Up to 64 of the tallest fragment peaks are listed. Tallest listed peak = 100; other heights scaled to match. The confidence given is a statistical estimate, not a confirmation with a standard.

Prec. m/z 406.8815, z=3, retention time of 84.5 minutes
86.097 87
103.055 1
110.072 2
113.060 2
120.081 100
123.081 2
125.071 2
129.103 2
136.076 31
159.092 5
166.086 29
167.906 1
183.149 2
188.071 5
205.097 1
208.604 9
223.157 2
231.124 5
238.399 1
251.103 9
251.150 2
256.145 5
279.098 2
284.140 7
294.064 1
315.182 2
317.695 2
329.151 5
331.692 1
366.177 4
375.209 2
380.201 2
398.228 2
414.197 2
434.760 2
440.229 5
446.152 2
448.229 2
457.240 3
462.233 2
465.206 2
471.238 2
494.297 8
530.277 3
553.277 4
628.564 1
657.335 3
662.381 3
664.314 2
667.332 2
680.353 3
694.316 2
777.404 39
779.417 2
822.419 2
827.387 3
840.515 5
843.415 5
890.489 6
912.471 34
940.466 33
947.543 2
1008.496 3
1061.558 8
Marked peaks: 166.09 [y1+ +F], 329.15 [y2+ +Y], 694.32 [y5+ +HID], 822.42 [y6+ +K], 1008.50 [y7+ +W], 553.28 [y8++ +P], 662.38 [b5+], 331.69 [b5++], 890.49 [b7+ +ID], 183.15 [a2+], 223.16 [int. HI-CO], 251.10 [int. DY-CO], 251.15 [int. HI], 256.15 [int. PW-CO], 279.10 [int. DY], 284.14 [int. PW], 315.18 [int. WK], 366.18 [int. HID], 777.40 [int. PWKHID], 86.10 [imm L/I], 110.07 [imm H], 120.08 [imm F], 136.08 [imm Y], 159.09 [imm W]
Assignment: IPWKHIDYF
Chance of being right: 0.99
Other contenders: n/a
Mods: none
Formula: C62H83N13O13
Matched intensity: 67%
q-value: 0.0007
From protein: Unconventional myosin-Id (MYO1D, O94832)
Location: 428-436
Organism: Homo sapiens
Neutral mass: 1217.623 Da

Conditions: The sample analysed here came from Homo sapiens. Survey of the MHC class I immunopeptidome of primary high-grade serous ovarian cancer tumors to find tumor-specific antigens, including those from non-exonic and aberrantly expressed sequences. Each tumor was analysed separately, with some tumors injected twice; there are no treatment or control groups. Experimental condition: material: ovarian tumor tissue; clinical group: high-grade serous ovarian carcinoma; extract: MHC class I immunoprecipitated peptides (W6/32). These peptides were analyzed without prior protease digestion. Recorded on Q Exactive HF.